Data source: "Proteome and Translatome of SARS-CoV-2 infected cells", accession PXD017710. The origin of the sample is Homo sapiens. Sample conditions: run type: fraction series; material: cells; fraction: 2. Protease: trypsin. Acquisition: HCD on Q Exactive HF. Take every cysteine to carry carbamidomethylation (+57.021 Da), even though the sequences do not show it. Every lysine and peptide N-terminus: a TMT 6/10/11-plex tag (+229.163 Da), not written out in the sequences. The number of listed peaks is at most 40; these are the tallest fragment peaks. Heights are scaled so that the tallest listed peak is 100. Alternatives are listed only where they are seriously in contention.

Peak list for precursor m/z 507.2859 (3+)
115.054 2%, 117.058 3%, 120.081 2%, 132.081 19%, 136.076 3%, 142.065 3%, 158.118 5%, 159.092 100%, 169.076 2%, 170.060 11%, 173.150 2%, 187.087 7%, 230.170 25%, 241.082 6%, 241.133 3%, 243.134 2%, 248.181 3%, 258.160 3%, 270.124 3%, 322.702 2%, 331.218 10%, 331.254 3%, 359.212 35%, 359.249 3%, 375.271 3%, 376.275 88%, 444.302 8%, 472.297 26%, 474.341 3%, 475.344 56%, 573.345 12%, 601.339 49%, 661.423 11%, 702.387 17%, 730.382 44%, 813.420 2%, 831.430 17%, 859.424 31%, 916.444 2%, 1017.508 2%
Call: ELEEEWVK - 0.99
Modified residues: only the fixed ones | Calculated mass: 1518.8336 Da | Error: +1.5 ppm | Matched intensity: 86% | Cleavages seen: 7 of 7 | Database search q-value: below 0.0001 | Protein match: Cytoskeleton-associated protein 5 (CKAP5, Q14008) | Location: 213-220 | Organism: Homo sapiens
What each peak is: y1 (376.275), y2 (475.344), y3 (661.423), y3^2 (331.218), b1 (359.212), b2 (472.297), b3 (601.339), b4 (730.382), b5 (859.424), y1-NH3 (359.249), y3-NH3^2 (322.702), a2 (444.302), a3 (573.345), a4 (702.387), a5 (831.430), internal-LE (243.134), Imm-W (159.092), whole tag (230.170)